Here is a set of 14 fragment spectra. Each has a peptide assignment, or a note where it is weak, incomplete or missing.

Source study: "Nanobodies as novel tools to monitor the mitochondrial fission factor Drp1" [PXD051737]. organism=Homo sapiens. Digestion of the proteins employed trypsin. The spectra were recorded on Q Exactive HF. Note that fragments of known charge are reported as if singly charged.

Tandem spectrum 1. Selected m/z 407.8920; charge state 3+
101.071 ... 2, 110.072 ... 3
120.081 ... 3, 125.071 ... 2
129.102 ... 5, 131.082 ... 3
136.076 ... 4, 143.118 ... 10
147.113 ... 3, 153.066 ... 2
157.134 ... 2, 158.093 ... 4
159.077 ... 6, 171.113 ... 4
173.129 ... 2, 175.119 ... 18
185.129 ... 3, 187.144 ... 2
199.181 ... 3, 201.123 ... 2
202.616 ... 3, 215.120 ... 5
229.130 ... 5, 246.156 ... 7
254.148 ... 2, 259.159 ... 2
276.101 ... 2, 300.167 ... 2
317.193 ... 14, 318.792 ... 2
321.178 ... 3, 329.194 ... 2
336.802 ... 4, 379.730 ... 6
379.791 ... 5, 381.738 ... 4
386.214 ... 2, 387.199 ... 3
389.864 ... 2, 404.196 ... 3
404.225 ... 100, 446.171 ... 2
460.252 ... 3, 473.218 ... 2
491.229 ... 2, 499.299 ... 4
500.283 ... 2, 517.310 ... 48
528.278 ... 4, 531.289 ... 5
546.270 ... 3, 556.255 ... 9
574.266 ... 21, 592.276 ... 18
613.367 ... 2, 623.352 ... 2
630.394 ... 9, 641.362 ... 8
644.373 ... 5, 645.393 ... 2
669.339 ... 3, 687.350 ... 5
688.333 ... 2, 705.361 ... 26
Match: KM(+15.99)QSTLISAAR - high
Molecular formula: C50H92N16O17S | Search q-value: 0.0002 | Observed mass: 1220.654 Da
Ion assignments:
  404.225 y4
  517.310 y5
  705.361 b6
  574.266 b5-H2O
  592.276 b5
  175.119 y1
  317.193 y3
  630.394 y6
  641.362 b6-CH4SO
  246.156 y2
  159.077 int SA
  229.130 y2-NH3
  687.350 b6-H2O
  499.299 y5-H2O
  158.093 y1-NH3
  528.278 b5-CH4SO
  404.196 b3
  131.082 int SA-CO
  202.616 y4++
  387.199 y4-NH3
  473.218 b4-H2O
  201.123 int IS
  491.229 b4
  500.283 y5-NH3
  101.071 imm(Q)
  300.167 y3-NH3
  386.214 y4-H2O
  259.159 y5++
  613.367 y6-NH3
  173.129 int IS-CO
  688.333 b6-NH3
  276.101 int M(+15.99)Q

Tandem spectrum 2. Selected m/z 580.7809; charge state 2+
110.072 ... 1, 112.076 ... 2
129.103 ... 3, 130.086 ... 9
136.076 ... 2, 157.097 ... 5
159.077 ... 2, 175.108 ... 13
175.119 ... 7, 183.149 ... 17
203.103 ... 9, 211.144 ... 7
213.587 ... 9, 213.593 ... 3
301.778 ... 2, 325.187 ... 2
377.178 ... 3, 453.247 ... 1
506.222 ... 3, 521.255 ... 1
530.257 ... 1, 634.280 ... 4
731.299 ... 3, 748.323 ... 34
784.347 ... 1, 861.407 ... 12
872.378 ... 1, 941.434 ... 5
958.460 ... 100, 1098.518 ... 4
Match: TTPLNQESDR - high
Molecular formula: C46H77N15O20 | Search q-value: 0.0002 | Observed mass: 1159.547 Da
Ion assignments:
  958.460 y8
  748.323 y6
  183.149 int PL-CO
  175.108 a2
  861.407 y7
  203.103 b2
  211.144 int PL
  175.119 y1
  941.434 y8-NH3
  634.280 y5
  731.299 y6-NH3
  506.222 y4
  377.178 y3
  325.187 int PLN
  453.247 int PLNQ
  521.255 y9-H2O++
  530.257 y9++

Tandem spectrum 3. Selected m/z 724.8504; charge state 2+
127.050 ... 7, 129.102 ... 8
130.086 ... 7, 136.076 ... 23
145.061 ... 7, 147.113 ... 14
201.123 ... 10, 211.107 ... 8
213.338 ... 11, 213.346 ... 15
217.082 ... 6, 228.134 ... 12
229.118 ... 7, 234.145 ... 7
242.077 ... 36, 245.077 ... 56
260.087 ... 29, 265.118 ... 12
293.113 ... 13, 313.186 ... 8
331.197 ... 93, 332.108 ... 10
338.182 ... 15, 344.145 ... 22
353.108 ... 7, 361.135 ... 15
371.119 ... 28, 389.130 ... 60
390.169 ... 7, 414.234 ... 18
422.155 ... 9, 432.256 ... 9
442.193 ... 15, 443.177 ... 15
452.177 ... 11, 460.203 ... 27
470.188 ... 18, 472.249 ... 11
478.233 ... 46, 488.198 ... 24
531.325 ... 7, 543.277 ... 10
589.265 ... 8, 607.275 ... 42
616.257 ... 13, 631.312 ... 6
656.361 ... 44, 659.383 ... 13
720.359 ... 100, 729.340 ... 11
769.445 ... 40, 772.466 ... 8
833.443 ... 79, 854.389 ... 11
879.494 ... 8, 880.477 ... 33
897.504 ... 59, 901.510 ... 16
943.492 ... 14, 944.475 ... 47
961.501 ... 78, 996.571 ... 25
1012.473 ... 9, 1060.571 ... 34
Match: GSDEVQILEM(+15.99)PSK - high
Molecular formula: C60H101N15O24S | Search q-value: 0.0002 | Observed mass: 1447.686 Da
Ion assignments:
  720.359 y6
  331.197 y3
  833.443 y7
  961.501 y8
  389.130 b4
  897.504 y8-CH4SO
  245.077 int DE
  944.475 y8-NH3
  478.233 y4
  656.361 y6-CH4SO
  607.275 y5
  769.445 y7-CH4SO
  242.077 b3-H2O
  1060.571 y9
  260.087 b3
  371.119 b4-H2O
  460.203 a5
  996.571 y9-CH4SO
  488.198 b5
  344.145 int DEV
  470.188 b5-H2O
  414.234 y4-CH4SO
  361.135 a4
  147.113 y1
  943.492 y8-H2O
  616.257 b6
  228.134 int VQ
  472.249 y8-H2O++
  729.340 b7
  543.277 y5-CH4SO
  332.108 int SDE
  201.123 int EV-CO
  211.107 int EV-H2O
  129.102 y1-H2O
  313.186 y3-H2O
  589.265 y5-H2O
  234.145 y2
  127.050 b2-H2O
  390.169 int LEM(+15.99)
  145.061 b2
  130.086 y1-NH3
  229.118 int EV
  217.082 int DE-CO

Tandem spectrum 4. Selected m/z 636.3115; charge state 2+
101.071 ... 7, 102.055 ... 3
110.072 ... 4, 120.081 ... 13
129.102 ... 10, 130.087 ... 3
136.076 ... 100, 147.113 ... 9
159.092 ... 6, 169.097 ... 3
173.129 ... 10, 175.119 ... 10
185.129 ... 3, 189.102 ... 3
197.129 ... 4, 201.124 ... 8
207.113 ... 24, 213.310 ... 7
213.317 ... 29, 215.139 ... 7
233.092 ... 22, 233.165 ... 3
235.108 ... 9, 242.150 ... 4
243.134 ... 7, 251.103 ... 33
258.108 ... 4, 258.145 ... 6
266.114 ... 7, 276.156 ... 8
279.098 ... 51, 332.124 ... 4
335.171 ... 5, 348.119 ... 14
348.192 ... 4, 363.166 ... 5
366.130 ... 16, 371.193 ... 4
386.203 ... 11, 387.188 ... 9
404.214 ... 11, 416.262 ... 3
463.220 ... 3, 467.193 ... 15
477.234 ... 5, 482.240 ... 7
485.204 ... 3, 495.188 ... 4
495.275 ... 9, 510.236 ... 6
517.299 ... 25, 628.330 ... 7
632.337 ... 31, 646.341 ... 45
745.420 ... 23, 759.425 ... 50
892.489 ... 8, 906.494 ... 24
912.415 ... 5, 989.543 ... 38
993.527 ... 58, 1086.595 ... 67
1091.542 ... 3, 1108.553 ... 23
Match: YDSFIELQEK - high
Molecular formula: C58H86N12O20 | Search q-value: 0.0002 | Observed mass: 1270.608 Da
Ion assignments:
  136.076 imm(Y)
  993.527 y8
  279.098 b2
  759.425 y6
  646.341 y5
  251.103 a2
  517.299 y4
  906.494 y7
  207.113 int SF-CO
  1108.553 y9
  366.130 b3
  348.119 b3-H2O
  120.081 imm(F)
  404.214 y3
  386.203 y3-H2O
  129.102 y1-H2O
  235.108 int SF
  387.188 y3-NH3
  147.113 y1
  276.156 y2
  215.139 int IE-CO
  243.134 int IE
  101.071 imm(Q)
  628.330 y5-H2O
  258.145 y2-H2O
  477.234 int SFIE
  258.108 int QE
  495.188 b4-H2O
  348.192 int SFI
  371.193 int ELQ
  242.150 int LQ
  463.220 int DSFI
  102.055 imm(E)
  130.087 y1-NH3

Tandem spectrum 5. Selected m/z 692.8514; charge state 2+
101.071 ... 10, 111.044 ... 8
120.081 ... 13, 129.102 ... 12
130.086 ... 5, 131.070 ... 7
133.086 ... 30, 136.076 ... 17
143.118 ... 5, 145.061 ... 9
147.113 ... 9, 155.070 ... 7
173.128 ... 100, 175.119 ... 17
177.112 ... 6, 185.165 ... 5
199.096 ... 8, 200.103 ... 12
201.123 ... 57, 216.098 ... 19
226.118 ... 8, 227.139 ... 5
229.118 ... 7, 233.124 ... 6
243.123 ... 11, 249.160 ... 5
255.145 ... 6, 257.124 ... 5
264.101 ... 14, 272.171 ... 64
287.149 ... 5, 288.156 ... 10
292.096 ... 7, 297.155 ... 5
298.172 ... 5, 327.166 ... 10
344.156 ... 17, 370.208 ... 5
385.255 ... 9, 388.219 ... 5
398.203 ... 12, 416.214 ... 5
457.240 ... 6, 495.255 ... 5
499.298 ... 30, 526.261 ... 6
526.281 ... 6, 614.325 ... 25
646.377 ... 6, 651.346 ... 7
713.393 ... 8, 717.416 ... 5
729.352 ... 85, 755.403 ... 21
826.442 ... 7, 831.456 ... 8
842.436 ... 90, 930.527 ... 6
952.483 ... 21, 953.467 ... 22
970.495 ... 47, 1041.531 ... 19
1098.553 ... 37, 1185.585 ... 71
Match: AQSGDKPSEGRPR - high
Molecular formula: C55H93N21O21 | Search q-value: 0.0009 | Observed mass: 1383.688 Da
Ion assignments:
  1185.585 y11
  272.171 y2
  1098.553 y10
  614.325 y5
  1041.531 y9
  175.119 y1
  344.156 b4
  200.103 b2
  398.203 int GDKP
  101.071 imm(Q)
  255.145 y2-NH3

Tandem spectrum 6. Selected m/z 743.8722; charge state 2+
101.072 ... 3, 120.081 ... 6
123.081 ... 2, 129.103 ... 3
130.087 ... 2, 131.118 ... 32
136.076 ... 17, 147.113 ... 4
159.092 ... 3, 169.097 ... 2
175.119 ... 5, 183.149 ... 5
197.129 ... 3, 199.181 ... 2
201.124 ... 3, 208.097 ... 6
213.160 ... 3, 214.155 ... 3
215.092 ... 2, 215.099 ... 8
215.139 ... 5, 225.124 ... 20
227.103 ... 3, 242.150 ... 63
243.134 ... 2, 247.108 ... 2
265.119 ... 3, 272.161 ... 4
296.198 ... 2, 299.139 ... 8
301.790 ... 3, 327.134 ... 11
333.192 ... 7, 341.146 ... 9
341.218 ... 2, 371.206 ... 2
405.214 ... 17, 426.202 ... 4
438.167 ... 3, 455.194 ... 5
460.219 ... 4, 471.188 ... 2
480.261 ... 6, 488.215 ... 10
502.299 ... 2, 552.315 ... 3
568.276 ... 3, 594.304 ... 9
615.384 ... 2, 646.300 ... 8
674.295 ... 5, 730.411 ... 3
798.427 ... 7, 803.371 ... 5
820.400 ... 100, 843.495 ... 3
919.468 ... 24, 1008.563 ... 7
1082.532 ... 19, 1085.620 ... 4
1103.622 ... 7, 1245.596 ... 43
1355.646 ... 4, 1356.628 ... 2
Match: LQYYVPENFWK - high
Molecular formula: C74H99N15O18 | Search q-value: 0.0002 | Observed mass: 1485.730 Da
Ion assignments:
  820.400 y6
  242.150 b2
  1245.596 y9
  919.468 y7
  225.124 b2-NH3
  1082.532 y8
  405.214 b3
  136.076 imm(Y)
  327.134 int YY
  488.215 int PENF
  594.304 y4
  341.146 int PEN
  299.139 int YY-CO
  333.192 y2
  480.261 y3
  120.081 imm(F)
  674.295 int PENFW
  803.371 y6-NH3
  455.194 int QYY
  147.113 y1
  1355.646 y10-H2O
  426.202 int YYV
  159.092 imm(W)
  227.103 int PE
  129.103 y1-H2O
  214.155 a2
  568.276 b4
  101.072 imm(Q)
  197.129 int VP
  130.087 y1-NH3
  1356.628 y10-NH3

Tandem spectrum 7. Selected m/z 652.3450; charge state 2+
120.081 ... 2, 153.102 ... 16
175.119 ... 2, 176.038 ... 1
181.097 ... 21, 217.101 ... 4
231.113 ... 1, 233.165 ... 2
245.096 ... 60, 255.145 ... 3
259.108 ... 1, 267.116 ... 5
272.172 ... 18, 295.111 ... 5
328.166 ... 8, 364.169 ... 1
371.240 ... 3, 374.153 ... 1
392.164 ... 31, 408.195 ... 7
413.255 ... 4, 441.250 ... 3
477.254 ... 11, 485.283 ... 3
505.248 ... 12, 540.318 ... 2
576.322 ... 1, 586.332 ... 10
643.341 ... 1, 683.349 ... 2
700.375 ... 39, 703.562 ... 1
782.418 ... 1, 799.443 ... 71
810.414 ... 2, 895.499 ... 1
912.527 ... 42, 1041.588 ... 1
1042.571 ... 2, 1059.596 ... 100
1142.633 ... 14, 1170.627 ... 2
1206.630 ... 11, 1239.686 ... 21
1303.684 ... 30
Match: PM(+15.99)FIVNTNVPR - high
Molecular formula: C58H94N16O16S | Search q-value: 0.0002 | Observed mass: 1302.675 Da
Ion assignments:
  1059.596 y9
  799.443 y7
  245.096 b2
  912.527 y8
  700.375 y6
  392.164 b3
  1303.684 prec
  181.097 b2-CH4SO
  272.172 y2
  1142.633 y10-CH4SO
  505.248 b4
  1206.630 y10
  477.254 a4
  586.332 y5
  328.166 b3-CH4SO
  408.195 int M(+15.99)FI
  295.111 int M(+15.99)F
  267.116 int M(+15.99)F-CO
  217.101 a2
  441.250 b4-CH4SO
  255.145 y2-NH3
  485.283 y4
  371.240 y3
  683.349 y6-NH3
  175.119 y1
  120.081 imm(F)
  540.318 b5-CH4SO
  1042.571 y9-NH3
  782.418 y7-NH3
  1041.588 y9-H2O
  364.169 a3
  643.341 prec-H2O++
  374.153 b3-H2O
  895.499 y8-NH3

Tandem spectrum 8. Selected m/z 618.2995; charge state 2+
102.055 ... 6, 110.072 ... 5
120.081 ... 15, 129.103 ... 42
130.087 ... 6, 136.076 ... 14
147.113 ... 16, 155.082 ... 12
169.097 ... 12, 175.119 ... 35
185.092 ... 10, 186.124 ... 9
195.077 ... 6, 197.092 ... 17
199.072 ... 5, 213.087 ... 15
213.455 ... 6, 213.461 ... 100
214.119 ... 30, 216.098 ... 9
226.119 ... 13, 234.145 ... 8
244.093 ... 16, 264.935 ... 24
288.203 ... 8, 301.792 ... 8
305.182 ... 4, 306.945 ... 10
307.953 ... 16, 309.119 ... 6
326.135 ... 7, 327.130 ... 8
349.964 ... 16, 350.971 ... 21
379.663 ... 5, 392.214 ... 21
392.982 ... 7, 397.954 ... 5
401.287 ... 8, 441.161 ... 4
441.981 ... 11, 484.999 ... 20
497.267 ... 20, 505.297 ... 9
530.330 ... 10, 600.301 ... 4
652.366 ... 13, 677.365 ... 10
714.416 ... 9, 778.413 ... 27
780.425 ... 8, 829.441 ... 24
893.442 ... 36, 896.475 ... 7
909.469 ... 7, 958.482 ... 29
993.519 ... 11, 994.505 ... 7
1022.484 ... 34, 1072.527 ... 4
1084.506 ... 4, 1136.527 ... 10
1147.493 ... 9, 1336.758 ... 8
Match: VNEDTM(+15.99)ELIR - fairly high / VNEDTM(+15.99)ELLR - very low
These differ only by I and L, which have the same mass.
Molecular formula: C50H86N14O20S | Observed mass: 1234.584 Da
Ion assignments (top candidate):
  893.442 y7
  175.119 y1
  1022.484 y8
  214.119 b2
  958.482 y8-CH4SO
  778.413 y6
  829.441 y7-CH4SO
  197.092 b2-NH3
  1136.527 y9
  530.330 y4
  677.365 y5
  714.416 y6-CH4SO
  186.124 a2
  288.203 y2
  401.287 y3
  326.135 b3-NH3
  102.055 imm(E)
  1072.527 y9-CH4SO
  441.161 b4-NH3

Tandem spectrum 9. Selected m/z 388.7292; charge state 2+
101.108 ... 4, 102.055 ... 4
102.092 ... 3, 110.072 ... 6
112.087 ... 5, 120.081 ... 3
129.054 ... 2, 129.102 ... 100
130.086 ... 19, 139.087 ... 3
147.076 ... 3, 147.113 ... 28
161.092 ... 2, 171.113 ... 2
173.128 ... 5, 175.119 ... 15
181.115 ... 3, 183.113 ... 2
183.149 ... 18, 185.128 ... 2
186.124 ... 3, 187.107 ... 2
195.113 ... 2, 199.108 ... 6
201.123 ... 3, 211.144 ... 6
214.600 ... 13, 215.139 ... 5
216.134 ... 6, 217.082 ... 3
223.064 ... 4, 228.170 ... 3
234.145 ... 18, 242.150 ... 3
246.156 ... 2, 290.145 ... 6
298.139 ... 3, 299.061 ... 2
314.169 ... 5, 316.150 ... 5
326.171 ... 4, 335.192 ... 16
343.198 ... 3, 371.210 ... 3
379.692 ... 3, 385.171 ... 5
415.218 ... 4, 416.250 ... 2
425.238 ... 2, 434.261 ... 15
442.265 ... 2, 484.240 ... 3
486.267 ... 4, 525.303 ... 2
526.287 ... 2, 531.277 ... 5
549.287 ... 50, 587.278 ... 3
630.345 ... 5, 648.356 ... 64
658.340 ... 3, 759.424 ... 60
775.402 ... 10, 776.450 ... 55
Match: KVDVTSK - high
Molecular formula: C33H61N9O12 | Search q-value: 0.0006 | Observed mass: 775.444 Da
Ion assignments:
  129.102 y1-H2O
  648.356 y6
  776.450 prec
  549.287 y5
  147.113 y1
  130.086 y1-NH3
  234.145 y2
  335.192 y3
  434.261 y4
  211.144 b2-NH3
  216.134 y2-H2O
  314.169 int VDV
  531.277 y5-H2O
  316.150 int DVT
  630.345 b6
  326.171 b3-NH3
  101.108 a1
  415.218 int VDVT
  298.139 int DVT-H2O
  343.198 b3
  228.170 b2
  425.238 b4-NH3
  416.250 y4-H2O
  442.265 b4
  526.287 b5-NH3
  525.303 b5-H2O

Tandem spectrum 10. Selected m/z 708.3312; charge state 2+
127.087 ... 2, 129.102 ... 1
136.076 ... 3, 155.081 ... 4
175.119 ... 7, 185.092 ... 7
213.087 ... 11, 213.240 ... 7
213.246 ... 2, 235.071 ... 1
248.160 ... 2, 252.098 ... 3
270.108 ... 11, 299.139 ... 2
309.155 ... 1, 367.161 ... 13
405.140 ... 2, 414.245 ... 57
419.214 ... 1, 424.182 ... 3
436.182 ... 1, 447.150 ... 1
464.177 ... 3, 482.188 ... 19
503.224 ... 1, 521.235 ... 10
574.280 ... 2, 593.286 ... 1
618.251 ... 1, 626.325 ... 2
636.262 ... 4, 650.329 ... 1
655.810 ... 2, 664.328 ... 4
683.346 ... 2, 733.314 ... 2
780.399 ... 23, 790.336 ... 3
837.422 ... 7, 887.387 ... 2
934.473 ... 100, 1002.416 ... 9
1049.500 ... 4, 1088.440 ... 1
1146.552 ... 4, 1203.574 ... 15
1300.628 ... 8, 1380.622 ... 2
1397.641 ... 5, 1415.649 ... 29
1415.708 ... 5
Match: DPGPDPGPGPDPAAR - high
Molecular formula: C60H90N18O22 | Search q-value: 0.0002 | Observed mass: 1414.648 Da
Ion assignments:
  934.473 y10
  414.245 y4
  1415.649 prec
  780.399 y8
  482.188 b5
  1203.574 y13
  367.161 b4
  270.108 b3
  213.087 b2
  521.235 int PGPDPG
  1002.416 b11
  1300.628 y14
  185.092 a2
  837.422 y9
  175.119 y1
  1146.552 y12
  1049.500 y11
  636.262 b7
  155.081 int PG
  252.098 b3-H2O
  464.177 b5-H2O
  790.336 b9
  626.325 y6
  887.387 b10
  127.087 int PG-CO
  733.314 b8
  683.346 y7
  419.214 y9++
  593.286 y13-H2O++
  618.251 b7-H2O
  309.155 int PGPG

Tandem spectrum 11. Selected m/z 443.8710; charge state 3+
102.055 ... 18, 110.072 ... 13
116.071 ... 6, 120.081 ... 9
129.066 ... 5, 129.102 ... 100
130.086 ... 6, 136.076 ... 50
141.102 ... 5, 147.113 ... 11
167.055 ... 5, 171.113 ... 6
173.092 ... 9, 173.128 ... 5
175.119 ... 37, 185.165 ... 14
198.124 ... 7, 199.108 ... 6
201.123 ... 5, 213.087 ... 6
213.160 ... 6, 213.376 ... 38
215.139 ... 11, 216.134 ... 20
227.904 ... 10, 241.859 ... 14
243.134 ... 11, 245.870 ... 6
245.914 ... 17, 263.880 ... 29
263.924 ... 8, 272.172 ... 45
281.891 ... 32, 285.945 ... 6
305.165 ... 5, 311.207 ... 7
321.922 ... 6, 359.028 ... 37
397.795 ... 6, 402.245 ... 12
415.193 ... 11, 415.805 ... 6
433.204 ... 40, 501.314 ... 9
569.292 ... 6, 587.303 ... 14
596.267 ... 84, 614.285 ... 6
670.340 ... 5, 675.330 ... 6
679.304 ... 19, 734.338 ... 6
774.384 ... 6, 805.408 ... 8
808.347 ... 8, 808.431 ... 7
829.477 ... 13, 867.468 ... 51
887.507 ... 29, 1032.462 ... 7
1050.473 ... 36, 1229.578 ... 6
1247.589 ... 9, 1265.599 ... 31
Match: SKLEEM(+15.99)YEER - high
Molecular formula: C55H88N14O22S | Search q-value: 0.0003 | Observed mass: 1328.591 Da
Ion assignments:
  596.267 y4
  136.076 imm(Y)
  433.204 y3
  175.119 y1
  1050.473 y8-CH4SO
  216.134 b2
  679.304 y5-CH4SO
  102.055 imm(E)
  587.303 b5
  415.193 y3-H2O
  808.347 y6-CH4SO
  198.124 b2-H2O
  311.207 b3-H2O
  569.292 b5-H2O
  734.338 b6
  199.108 b2-NH3
  670.340 b6-CH4SO

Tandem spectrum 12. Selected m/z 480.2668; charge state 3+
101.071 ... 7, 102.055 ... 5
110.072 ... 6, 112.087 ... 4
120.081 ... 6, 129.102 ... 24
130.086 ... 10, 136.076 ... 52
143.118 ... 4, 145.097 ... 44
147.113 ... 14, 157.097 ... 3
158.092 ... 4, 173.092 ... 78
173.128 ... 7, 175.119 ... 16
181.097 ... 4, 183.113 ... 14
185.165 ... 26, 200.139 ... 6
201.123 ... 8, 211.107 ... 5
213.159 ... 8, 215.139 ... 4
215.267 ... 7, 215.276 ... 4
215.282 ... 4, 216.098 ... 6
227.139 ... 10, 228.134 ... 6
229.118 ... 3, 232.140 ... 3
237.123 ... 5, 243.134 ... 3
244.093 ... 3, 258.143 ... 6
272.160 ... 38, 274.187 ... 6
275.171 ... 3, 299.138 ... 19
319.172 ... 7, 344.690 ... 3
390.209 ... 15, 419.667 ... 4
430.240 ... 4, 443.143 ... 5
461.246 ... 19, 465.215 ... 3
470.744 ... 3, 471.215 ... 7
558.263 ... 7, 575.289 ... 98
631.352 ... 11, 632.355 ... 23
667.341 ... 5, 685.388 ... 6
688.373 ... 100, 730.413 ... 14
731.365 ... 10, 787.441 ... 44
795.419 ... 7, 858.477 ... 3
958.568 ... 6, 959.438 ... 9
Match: GLTNSKSAVMRFK - low / TRSRSPSHTRPR isolated at M+1 - very low
The fragments do not clearly separate these candidates.
Observed mass: 1437.779 Da
Ion assignments (top candidate):
  688.373 b7
  272.160 b3
  129.102 y1-H2O
  147.113 y1
  130.086 y1-NH3
  120.081 imm(F)
  143.118 a2
  112.087 imm(R-NH3)
  344.690 b7++
  858.477 b9

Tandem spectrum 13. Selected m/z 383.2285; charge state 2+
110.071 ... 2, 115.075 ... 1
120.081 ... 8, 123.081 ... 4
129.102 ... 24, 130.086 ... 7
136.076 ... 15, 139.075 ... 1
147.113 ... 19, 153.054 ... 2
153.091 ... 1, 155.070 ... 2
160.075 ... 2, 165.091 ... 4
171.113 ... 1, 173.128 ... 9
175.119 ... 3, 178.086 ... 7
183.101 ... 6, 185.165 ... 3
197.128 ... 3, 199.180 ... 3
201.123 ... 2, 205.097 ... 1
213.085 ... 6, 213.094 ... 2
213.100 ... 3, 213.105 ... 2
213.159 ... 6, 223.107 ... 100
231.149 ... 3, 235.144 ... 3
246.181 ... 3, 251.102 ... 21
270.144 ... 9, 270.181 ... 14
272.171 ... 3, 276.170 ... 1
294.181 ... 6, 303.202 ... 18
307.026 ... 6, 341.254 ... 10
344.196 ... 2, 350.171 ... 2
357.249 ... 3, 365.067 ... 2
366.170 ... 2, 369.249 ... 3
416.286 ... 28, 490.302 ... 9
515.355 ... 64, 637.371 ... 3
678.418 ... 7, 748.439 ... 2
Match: SYVLGVK - high
Molecular formula: C36H60N8O10 | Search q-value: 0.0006 | Observed mass: 764.442 Da
Ion assignments:
  223.107 a2
  515.355 y5
  416.286 y4
  129.102 y1-H2O
  251.102 b2
  147.113 y1
  303.202 y3
  136.076 imm(Y)
  270.181 int VLG
  130.086 y1-NH3
  678.418 y6
  213.159 int VL
  246.181 y2
  185.165 int VL-CO
  369.249 int VLGV
  350.171 b3
  171.113 int LG

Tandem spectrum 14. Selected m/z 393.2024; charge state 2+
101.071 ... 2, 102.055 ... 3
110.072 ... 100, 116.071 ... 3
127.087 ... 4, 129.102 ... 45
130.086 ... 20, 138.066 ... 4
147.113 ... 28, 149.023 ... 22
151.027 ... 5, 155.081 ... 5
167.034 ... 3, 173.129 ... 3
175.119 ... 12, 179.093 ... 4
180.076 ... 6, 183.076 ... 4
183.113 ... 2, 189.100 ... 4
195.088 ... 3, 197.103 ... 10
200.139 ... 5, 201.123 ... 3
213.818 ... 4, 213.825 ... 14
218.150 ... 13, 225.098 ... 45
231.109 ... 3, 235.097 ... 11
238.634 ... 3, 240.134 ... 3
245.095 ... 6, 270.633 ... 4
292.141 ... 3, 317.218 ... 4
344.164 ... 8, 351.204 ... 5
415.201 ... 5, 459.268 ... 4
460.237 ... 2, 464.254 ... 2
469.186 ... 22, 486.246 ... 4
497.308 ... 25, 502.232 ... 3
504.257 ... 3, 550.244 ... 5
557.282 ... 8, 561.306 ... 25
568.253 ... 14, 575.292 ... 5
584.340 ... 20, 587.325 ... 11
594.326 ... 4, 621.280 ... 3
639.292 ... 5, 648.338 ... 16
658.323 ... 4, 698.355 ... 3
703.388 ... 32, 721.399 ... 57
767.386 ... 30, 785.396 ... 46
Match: HSPM(+15.99)VAK - high
Molecular formula: C33H56N10O10S | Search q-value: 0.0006 | Observed mass: 784.390 Da
Ion assignments:
  110.072 imm(H)
  785.396 prec
  225.098 b2
  129.102 y1-H2O
  147.113 y1
  497.308 y5-CH4SO
  561.306 y5
  469.186 b4
  584.340 y6-CH4SO
  130.086 y1-NH3
  648.338 y6
  568.253 b5
  218.150 y2
  235.097 b4++
  197.103 a2
  344.164 int PM(+15.99)V
  245.095 int PM(+15.99)
  639.292 b6
  200.139 y2-H2O
  415.201 int PM(+15.99)VA
  550.244 b5-H2O
  575.292 b6-CH4SO
  317.218 y3
  621.280 b6-H2O
  504.257 b5-CH4SO
  201.123 y2-NH3
  464.254 y4